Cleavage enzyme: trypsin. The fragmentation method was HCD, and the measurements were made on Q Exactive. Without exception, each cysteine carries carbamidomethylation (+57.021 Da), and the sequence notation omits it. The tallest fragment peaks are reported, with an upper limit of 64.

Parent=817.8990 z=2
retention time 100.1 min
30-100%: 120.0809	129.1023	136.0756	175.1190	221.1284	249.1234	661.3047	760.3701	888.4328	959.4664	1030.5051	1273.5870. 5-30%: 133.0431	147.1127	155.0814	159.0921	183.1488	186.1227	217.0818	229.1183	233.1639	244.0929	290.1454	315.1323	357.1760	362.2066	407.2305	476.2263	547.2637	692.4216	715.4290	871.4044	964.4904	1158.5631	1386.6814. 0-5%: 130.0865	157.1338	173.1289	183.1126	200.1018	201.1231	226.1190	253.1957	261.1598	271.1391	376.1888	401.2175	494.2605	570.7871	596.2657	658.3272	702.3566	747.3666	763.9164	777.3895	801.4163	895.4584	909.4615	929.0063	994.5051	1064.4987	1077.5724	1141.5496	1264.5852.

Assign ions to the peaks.
a2 (221.1284) | b2 (249.1234) | y8 (959.4664) | y9 (1030.5051) | y1 (175.1190) | y7 (888.4328) | y6 (760.3701) | y11 (1273.5870) | immonium F (120.0809) | y5 (661.3047) | y10 (1158.5631) | y12 (1386.6814) | y3 (476.2263) | internal-LDQ (357.1760) | b3 (362.2066) | y4 (547.2637) | y2 (290.1454) | internal-DQ (244.0929) | immonium W (159.0921) | y7-NH3 (871.4044) | internal-DQA (315.1323) | internal-FL-CO (233.1639) | internal-LD (229.1183) | internal-LD-CO (201.1231) | internal-FL (261.1598) | b7 (747.3666) | internal-FLD (376.1888) | internal-QA (200.1018) | internal-QAA (271.1391)

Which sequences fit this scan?
TFLDQAAQVNAWDR (99%)